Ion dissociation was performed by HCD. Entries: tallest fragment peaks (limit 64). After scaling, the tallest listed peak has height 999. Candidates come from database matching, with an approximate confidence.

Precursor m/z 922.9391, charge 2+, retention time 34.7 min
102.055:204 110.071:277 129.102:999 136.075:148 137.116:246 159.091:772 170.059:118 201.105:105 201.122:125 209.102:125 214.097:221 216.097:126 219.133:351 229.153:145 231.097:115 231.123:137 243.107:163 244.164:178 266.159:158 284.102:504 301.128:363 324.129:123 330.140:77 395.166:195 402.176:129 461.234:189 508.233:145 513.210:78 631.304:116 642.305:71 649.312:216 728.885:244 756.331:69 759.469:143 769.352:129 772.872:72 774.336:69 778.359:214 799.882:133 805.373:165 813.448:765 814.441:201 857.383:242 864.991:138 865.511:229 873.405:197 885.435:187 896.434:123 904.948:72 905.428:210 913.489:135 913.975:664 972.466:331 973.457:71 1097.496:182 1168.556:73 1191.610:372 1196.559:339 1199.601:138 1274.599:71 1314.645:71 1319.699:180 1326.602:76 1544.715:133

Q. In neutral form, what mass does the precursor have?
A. That works out to 1843.864 Da: (m/z − 1.00728) × 2.

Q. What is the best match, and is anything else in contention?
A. WNTEDKVSHVSTGGGASL - high

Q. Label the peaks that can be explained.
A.
102.06	immonium E
110.07	immonium H
159.09	immonium W
201.12	y2-H2O
216.10	internal NT
219.13	y2
231.10	internal TE
243.11	internal GGGA
284.10	b2-NH3
301.13	b2
402.18	b3
461.23	y6
513.21	b4-H2O
631.30	y8-H2O
642.31	b11++
649.31	y8
756.33	b6-H2O
769.35	b15-H2O++
772.87	y16++
774.34	b6
778.36	b15++
805.37	b16-NH3++
857.38	b17++
873.41	b7
885.44	y10
972.47	y11
1097.50	b9
1196.56	b10
1314.65	y14